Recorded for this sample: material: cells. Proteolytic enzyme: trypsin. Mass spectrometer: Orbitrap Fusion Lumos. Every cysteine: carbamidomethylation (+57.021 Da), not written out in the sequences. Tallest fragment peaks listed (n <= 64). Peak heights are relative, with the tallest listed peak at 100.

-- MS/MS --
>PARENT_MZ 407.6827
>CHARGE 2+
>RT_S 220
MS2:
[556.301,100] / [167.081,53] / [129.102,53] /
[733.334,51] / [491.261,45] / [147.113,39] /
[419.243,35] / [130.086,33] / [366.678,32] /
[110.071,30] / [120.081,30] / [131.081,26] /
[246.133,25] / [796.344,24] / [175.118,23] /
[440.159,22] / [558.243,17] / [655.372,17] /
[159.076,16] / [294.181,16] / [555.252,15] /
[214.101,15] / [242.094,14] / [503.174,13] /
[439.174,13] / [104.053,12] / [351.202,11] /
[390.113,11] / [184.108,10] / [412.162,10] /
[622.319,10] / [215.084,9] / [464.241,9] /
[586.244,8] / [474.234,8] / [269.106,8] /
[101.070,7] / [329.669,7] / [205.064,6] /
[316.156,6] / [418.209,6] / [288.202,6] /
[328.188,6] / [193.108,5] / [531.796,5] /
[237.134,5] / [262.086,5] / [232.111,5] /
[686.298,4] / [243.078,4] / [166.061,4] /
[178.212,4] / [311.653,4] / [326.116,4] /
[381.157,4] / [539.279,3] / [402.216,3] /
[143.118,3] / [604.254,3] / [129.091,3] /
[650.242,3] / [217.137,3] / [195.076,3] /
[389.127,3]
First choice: QMM(+15.99)GGFK (firm, 99%)
Modifications: oxidation on M3; Formula: C34H55N9O10S2; Calculated mass: 813.3513 Da; Error: -0.6 ppm; Cleavages seen: 4 of 6; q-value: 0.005
What each peak is:
y1: 147.113
y2: 294.181
y3: 351.202
y6: 686.298
y1-H2O: 129.102
y1-NH3: 130.086
y5-CH4SO: 491.261
b2-H2O: 242.094
b2-NH3: 243.078
b3-H2O: 389.127
b3-NH3: 390.113
b5-H2O: 503.174
b6-CH4SO: 604.254
b6-H2O: 650.242
a1: 101.070
a2: 232.111
M(+15.99)GG internal: 262.086
imm M: 104.053
imm F: 120.081